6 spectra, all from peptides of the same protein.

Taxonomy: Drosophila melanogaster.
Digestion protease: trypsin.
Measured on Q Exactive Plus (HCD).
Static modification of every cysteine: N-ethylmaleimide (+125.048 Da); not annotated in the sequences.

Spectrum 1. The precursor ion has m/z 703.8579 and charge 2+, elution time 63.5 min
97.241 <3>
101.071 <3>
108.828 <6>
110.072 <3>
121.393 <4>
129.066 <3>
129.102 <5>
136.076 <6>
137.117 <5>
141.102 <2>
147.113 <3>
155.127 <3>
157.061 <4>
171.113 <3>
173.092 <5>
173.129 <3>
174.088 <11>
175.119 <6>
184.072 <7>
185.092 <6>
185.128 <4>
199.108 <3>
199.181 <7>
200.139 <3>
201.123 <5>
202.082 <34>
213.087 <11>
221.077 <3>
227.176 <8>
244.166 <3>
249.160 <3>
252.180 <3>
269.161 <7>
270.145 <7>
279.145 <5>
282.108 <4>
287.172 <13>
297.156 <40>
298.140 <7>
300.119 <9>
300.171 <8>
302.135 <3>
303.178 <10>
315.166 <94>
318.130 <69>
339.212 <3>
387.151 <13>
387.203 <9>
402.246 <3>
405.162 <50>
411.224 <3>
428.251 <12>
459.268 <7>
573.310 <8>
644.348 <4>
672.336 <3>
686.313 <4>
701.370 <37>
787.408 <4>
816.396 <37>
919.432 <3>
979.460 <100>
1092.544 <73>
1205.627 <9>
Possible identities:
1. NSIIYDGANGVGAR, probability 99%
Matched peaks:
97.241 <3> [n/a]
101.071 <3> [internal-GA-CO]
108.828 <6> [n/a]
110.072 <3> [n/a]
121.393 <4> [n/a]
129.066 <3> [internal-GA]
129.102 <5> [n/a]
136.076 <6> [imm Y]
137.117 <5> [n/a]
141.102 <2> [n/a]
147.113 <3> [n/a]
155.127 <3> [n/a]
157.061 <4> [n/a]
171.113 <3> [n/a]
173.092 <5> [n/a]
173.129 <3> [internal-SI-CO]
174.088 <11> [a2]
175.119 <6> [y1]
184.072 <7> [b2-H2O]
185.092 <6> [n/a]
185.128 <4> [n/a]
199.108 <3> [n/a]
199.181 <7> [internal-II-CO]
200.139 <3> [n/a]
201.123 <5> [internal-SI]
202.082 <34> [b2]
213.087 <11> [n/a]
221.077 <3> [n/a]
227.176 <8> [internal-II]
244.166 <3> [n/a]
249.160 <3> [n/a]
252.180 <3> [n/a]
269.161 <7> [n/a]
270.145 <7> [n/a]
279.145 <5> [n/a]
282.108 <4> [n/a]
287.172 <13> [a3]
297.156 <40> [b3-H2O]
298.140 <7> [b3-NH3]
300.119 <9> [n/a]
300.171 <8> [n/a]
302.135 <3> [n/a]
303.178 <10> [y3]
315.166 <94> [b3]
318.130 <69> [n/a]
339.212 <3> [n/a]
387.151 <13> [n/a]
387.203 <9> [n/a]
402.246 <3> [y4]
405.162 <50> [n/a]
411.224 <3> [b4-NH3]
428.251 <12> [b4]
459.268 <7> [y5]
573.310 <8> [y6]
644.348 <4> [y7]
672.336 <3> [n/a]
686.313 <4> [n/a]
701.370 <37> [y8]
787.408 <4> [n/a]
816.396 <37> [y9]
919.432 <3> [n/a]
979.460 <100> [y10]
1092.544 <73> [y11]
1205.627 <9> [y12]

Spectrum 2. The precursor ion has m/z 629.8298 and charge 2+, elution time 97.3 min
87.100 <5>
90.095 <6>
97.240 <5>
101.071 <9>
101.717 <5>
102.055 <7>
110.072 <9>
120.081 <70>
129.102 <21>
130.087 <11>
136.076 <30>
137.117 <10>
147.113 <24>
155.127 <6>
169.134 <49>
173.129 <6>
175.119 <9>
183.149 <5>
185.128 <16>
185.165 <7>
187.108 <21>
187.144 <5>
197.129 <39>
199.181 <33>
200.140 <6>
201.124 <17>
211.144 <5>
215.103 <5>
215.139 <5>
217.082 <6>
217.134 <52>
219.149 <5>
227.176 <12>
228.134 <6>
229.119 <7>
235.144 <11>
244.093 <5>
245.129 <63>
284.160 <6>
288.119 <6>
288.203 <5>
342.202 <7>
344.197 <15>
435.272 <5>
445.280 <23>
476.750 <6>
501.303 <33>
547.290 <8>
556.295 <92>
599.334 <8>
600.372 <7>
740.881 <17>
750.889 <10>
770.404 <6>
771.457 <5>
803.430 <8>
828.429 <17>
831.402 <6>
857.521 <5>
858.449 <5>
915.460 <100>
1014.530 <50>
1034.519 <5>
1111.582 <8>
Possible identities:
1. FPVSCVPTGVK, probability 99%
Matched peaks:
87.100 <5> [n/a]
90.095 <6> [n/a]
97.240 <5> [n/a]
101.071 <9> [n/a]
101.717 <5> [n/a]
102.055 <7> [n/a]
110.072 <9> [n/a]
120.081 <70> [imm F]
129.102 <21> [y1-H2O]
130.087 <11> [y1-NH3]
136.076 <30> [n/a]
137.117 <10> [n/a]
147.113 <24> [y1]
155.127 <6> [n/a]
169.134 <49> [internal-PV-CO]
173.129 <6> [n/a]
175.119 <9> [n/a]
183.149 <5> [n/a]
185.128 <16> [n/a]
185.165 <7> [n/a]
187.108 <21> [internal-VS]
187.144 <5> [n/a]
197.129 <39> [internal-PV]
199.181 <33> [n/a]
200.140 <6> [n/a]
201.124 <17> [n/a]
211.144 <5> [n/a]
215.103 <5> [n/a]
215.139 <5> [n/a]
217.082 <6> [n/a]
217.134 <52> [a2]
219.149 <5> [n/a]
227.176 <12> [n/a]
228.134 <6> [n/a]
229.119 <7> [n/a]
235.144 <11> [n/a]
244.093 <5> [n/a]
245.129 <63> [b2]
284.160 <6> [internal-PVS]
288.119 <6> [n/a]
288.203 <5> [n/a]
342.202 <7> [n/a]
344.197 <15> [b3]
435.272 <5> [n/a]
445.280 <23> [n/a]
476.750 <6> [n/a]
501.303 <33> [y5]
547.290 <8> [y10-H2O++]
556.295 <92> [y10++]
599.334 <8> [n/a]
600.372 <7> [y6]
740.881 <17> [n/a]
750.889 <10> [n/a]
770.404 <6> [n/a]
771.457 <5> [n/a]
803.430 <8> [n/a]
828.429 <17> [y7]
831.402 <6> [n/a]
857.521 <5> [n/a]
858.449 <5> [n/a]
915.460 <100> [y8]
1014.530 <50> [y9]
1034.519 <5> [n/a]
1111.582 <8> [y10]

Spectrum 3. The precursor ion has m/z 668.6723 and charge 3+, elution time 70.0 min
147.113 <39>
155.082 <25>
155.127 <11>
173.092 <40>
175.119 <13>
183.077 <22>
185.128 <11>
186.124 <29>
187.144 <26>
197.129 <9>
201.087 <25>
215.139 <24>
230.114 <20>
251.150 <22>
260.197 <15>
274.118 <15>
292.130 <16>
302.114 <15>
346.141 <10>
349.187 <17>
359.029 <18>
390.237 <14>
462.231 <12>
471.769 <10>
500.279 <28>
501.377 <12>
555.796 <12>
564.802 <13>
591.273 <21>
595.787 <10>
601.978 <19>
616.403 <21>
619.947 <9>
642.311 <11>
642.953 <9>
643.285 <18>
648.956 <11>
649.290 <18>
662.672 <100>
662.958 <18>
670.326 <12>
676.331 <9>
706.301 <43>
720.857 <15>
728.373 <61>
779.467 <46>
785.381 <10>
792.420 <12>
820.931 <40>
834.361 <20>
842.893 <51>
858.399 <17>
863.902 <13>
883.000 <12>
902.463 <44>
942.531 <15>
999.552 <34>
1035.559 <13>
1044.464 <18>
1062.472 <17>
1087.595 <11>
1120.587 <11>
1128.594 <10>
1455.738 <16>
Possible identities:
1. EAYGKPTEEGYYDKLIK, probability 99%
Matched peaks:
147.113 <39> [y1]
155.082 <25> [n/a]
155.127 <11> [n/a]
173.092 <40> [a2]
175.119 <13> [n/a]
183.077 <22> [b2-H2O]
185.128 <11> [n/a]
186.124 <29> [internal-GK]
187.144 <26> [y3++]
197.129 <9> [n/a]
201.087 <25> [b2]
215.139 <24> [n/a]
230.114 <20> [n/a]
251.150 <22> [n/a]
260.197 <15> [y2]
274.118 <15> [n/a]
292.130 <16> [internal-AYG]
302.114 <15> [n/a]
346.141 <10> [b3-H2O]
349.187 <17> [internal-YGK]
359.029 <18> [n/a]
390.237 <14> [y6++]
462.231 <12> [n/a]
471.769 <10> [y7++]
500.279 <28> [y8++]
501.377 <12> [y4]
555.796 <12> [y9-H2O++]
564.802 <13> [y9++]
591.273 <21> [n/a]
595.787 <10> [n/a]
601.978 <19> [y15+++]
616.403 <21> [y5]
619.947 <9> [n/a]
642.311 <11> [n/a]
642.953 <9> [n/a]
643.285 <18> [n/a]
648.956 <11> [n/a]
649.290 <18> [n/a]
662.672 <100> [precursor-H2O+++]
662.958 <18> [n/a]
670.326 <12> [n/a]
676.331 <9> [n/a]
706.301 <43> [n/a]
720.857 <15> [n/a]
728.373 <61> [y12++]
779.467 <46> [y6]
785.381 <10> [n/a]
792.420 <12> [y13++]
820.931 <40> [y14++]
834.361 <20> [n/a]
842.893 <51> [n/a]
858.399 <17> [b8-H2O]
863.902 <13> [b15-H2O++]
883.000 <12> [n/a]
902.463 <44> [y15++]
942.531 <15> [y7]
999.552 <34> [y8]
1035.559 <13> [n/a]
1044.464 <18> [b10-H2O]
1062.472 <17> [b10]
1087.595 <11> [n/a]
1120.587 <11> [n/a]
1128.594 <10> [y9]
1455.738 <16> [y12]

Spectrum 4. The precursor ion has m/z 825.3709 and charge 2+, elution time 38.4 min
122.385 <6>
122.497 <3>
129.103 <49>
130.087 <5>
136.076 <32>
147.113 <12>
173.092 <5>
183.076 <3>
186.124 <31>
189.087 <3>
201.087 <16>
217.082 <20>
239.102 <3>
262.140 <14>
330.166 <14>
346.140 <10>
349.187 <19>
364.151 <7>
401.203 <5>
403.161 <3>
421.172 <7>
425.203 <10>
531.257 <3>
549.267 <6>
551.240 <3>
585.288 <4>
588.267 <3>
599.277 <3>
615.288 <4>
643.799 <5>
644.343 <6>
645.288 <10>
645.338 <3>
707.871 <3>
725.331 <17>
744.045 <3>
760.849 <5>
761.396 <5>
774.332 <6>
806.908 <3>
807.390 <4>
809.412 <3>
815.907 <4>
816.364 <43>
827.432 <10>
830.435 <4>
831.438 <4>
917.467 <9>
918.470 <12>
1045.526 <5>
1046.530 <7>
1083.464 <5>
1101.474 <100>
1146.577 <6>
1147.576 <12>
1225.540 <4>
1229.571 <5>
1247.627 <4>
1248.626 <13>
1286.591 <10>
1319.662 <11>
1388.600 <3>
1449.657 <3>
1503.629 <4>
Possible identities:
1. EAYGKPTEEGYYDK, probability 99%
Matched peaks:
122.385 <6> [n/a]
122.497 <3> [n/a]
129.103 <49> [y1-H2O]
130.087 <5> [y1-NH3]
136.076 <32> [imm Y]
147.113 <12> [y1]
173.092 <5> [a2]
183.076 <3> [b2-H2O]
186.124 <31> [internal-GK]
189.087 <3> [n/a]
201.087 <16> [b2]
217.082 <20> [n/a]
239.102 <3> [n/a]
262.140 <14> [y2]
330.166 <14> [n/a]
346.140 <10> [b3-H2O]
349.187 <19> [internal-YGK]
364.151 <7> [b3]
401.203 <5> [n/a]
403.161 <3> [b4-H2O]
421.172 <7> [b4]
425.203 <10> [y3]
531.257 <3> [b5-H2O]
549.267 <6> [b5]
551.240 <3> [y9++]
585.288 <4> [n/a]
588.267 <3> [y4]
599.277 <3> [n/a]
615.288 <4> [y10++]
643.799 <5> [y11++]
644.343 <6> [n/a]
645.288 <10> [y5]
645.338 <3> [n/a]
707.871 <3> [n/a]
725.331 <17> [y12++]
744.045 <3> [n/a]
760.849 <5> [y13++]
761.396 <5> [n/a]
774.332 <6> [y6]
806.908 <3> [n/a]
807.390 <4> [n/a]
809.412 <3> [n/a]
815.907 <4> [n/a]
816.364 <43> [precursor-H2O++]
827.432 <10> [n/a]
830.435 <4> [n/a]
831.438 <4> [n/a]
917.467 <9> [n/a]
918.470 <12> [n/a]
1045.526 <5> [n/a]
1046.530 <7> [n/a]
1083.464 <5> [y9-H2O]
1101.474 <100> [y9]
1146.577 <6> [n/a]
1147.576 <12> [n/a]
1225.540 <4> [b11]
1229.571 <5> [y10]
1247.627 <4> [n/a]
1248.626 <13> [n/a]
1286.591 <10> [y11]
1319.662 <11> [n/a]
1388.600 <3> [b12]
1449.657 <3> [y12]
1503.629 <4> [b13]

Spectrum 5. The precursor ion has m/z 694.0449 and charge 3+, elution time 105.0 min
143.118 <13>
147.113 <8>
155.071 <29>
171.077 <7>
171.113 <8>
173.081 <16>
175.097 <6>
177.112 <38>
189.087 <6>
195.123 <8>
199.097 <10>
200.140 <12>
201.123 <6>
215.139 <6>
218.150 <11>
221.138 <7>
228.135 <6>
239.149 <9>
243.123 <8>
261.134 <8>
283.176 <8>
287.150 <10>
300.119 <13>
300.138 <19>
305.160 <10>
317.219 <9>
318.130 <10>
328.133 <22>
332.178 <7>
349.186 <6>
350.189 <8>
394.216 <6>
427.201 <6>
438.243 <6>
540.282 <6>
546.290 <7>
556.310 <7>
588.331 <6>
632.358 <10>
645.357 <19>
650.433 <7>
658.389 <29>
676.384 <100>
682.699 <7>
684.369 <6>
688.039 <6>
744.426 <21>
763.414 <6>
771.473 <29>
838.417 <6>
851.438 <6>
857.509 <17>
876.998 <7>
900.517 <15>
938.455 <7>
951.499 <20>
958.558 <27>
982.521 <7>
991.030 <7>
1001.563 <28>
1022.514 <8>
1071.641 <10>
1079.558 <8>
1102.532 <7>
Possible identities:
1. VCVKPEGLQTEINQVVAK, probability 99%
Matched peaks:
143.118 <13> [n/a]
147.113 <8> [y1]
155.071 <29> [n/a]
171.077 <7> [n/a]
171.113 <8> [n/a]
173.081 <16> [n/a]
175.097 <6> [n/a]
177.112 <38> [n/a]
189.087 <6> [n/a]
195.123 <8> [n/a]
199.097 <10> [n/a]
200.140 <12> [y2-H2O]
201.123 <6> [y2-NH3]
215.139 <6> [n/a]
218.150 <11> [y2]
221.138 <7> [n/a]
228.135 <6> [n/a]
239.149 <9> [n/a]
243.123 <8> [n/a]
261.134 <8> [n/a]
283.176 <8> [n/a]
287.150 <10> [n/a]
300.119 <13> [n/a]
300.138 <19> [a2]
305.160 <10> [n/a]
317.219 <9> [y3]
318.130 <10> [n/a]
328.133 <22> [b2]
332.178 <7> [n/a]
349.186 <6> [n/a]
350.189 <8> [n/a]
394.216 <6> [n/a]
427.201 <6> [b3]
438.243 <6> [n/a]
540.282 <6> [b9++]
546.290 <7> [n/a]
556.310 <7> [y10-H2O++]
588.331 <6> [n/a]
632.358 <10> [n/a]
645.357 <19> [n/a]
650.433 <7> [n/a]
658.389 <29> [y6]
676.384 <100> [n/a]
682.699 <7> [n/a]
684.369 <6> [n/a]
688.039 <6> [precursor-H2O+++]
744.426 <21> [n/a]
763.414 <6> [y14++]
771.473 <29> [y7]
838.417 <6> [b7]
851.438 <6> [n/a]
857.509 <17> [n/a]
876.998 <7> [y16++]
900.517 <15> [y8]
938.455 <7> [n/a]
951.499 <20> [b8]
958.558 <27> [n/a]
982.521 <7> [y17-NH3++]
991.030 <7> [y17++]
1001.563 <28> [y9]
1022.514 <8> [n/a]
1071.641 <10> [n/a]
1079.558 <8> [b9]
1102.532 <7> [n/a]

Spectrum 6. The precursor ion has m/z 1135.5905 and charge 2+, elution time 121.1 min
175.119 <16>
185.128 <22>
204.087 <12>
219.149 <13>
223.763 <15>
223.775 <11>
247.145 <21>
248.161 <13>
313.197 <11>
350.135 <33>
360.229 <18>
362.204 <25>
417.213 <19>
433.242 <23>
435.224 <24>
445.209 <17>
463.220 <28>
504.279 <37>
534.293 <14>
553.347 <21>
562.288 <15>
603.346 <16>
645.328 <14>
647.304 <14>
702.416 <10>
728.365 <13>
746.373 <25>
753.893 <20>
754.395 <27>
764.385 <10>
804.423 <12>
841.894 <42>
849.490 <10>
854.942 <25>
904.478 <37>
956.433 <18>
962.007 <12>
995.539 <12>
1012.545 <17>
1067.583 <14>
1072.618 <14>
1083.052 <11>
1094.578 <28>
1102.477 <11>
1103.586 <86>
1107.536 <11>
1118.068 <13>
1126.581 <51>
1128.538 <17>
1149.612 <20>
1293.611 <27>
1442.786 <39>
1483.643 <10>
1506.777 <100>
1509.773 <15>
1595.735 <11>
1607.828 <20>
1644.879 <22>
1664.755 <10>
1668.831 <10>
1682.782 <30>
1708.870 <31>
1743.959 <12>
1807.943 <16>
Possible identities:
1. EYGIVTTPM(ox)LHYFVVAANTK, probability 90%
Matched peaks:
175.119 <16> [n/a]
185.128 <22> [n/a]
204.087 <12> [n/a]
219.149 <13> [internal-FV-CO]
223.763 <15> [n/a]
223.775 <11> [n/a]
247.145 <21> [internal-FV]
248.161 <13> [y2]
313.197 <11> [n/a]
350.135 <33> [b3]
360.229 <18> [n/a]
362.204 <25> [y3]
417.213 <19> [n/a]
433.242 <23> [y4]
435.224 <24> [a4]
445.209 <17> [b4-H2O]
463.220 <28> [b4]
504.279 <37> [y5]
534.293 <14> [a5]
553.347 <21> [n/a]
562.288 <15> [b5]
603.346 <16> [y6]
645.328 <14> [b6-H2O]
647.304 <14> [n/a]
702.416 <10> [y7]
728.365 <13> [n/a]
746.373 <25> [b7-H2O]
753.893 <20> [y13++]
754.395 <27> [y13++ 13C]
764.385 <10> [b7]
804.423 <12> [y14++]
841.894 <42> [n/a]
849.490 <10> [y8]
854.942 <25> [y15++]
904.478 <37> [y16++]
956.433 <18> [n/a]
962.007 <12> [n/a]
995.539 <12> [n/a]
1012.545 <17> [y9]
1067.583 <14> [n/a]
1072.618 <14> [n/a]
1083.052 <11> [n/a]
1094.578 <28> [n/a]
1102.477 <11> [n/a]
1103.586 <86> [precursor-CH4SO++]
1107.536 <11> [n/a]
1118.068 <13> [n/a]
1126.581 <51> [precursor-H2O++]
1128.538 <17> [n/a]
1149.612 <20> [y10]
1293.611 <27> [n/a]
1442.786 <39> [y13-CH4SO]
1483.643 <10> [n/a]
1506.777 <100> [y13]
1509.773 <15> [n/a]
1595.735 <11> [n/a]
1607.828 <20> [y14]
1644.879 <22> [y15-CH4SO]
1664.755 <10> [n/a]
1668.831 <10> [n/a]
1682.782 <30> [n/a]
1708.870 <31> [y15]
1743.959 <12> [n/a]
1807.943 <16> [y16]

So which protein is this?
Phosphoacetylglucosamine mutase (nst, Q9VTZ4).

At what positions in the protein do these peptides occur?
EYGIVTTPMLHYFVVAANTK (157-176), EAYGKPTEEGYYDK (177-190), EAYGKPTEEGYYDKLIK (177-193), NSIIYDGANGVGAR (210-223), FPVSCVPTGVK (351-361), VCVKPEGLQTEINQVVAK (472-489).

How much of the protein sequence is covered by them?
Coverage = 80/549 residues = 15%.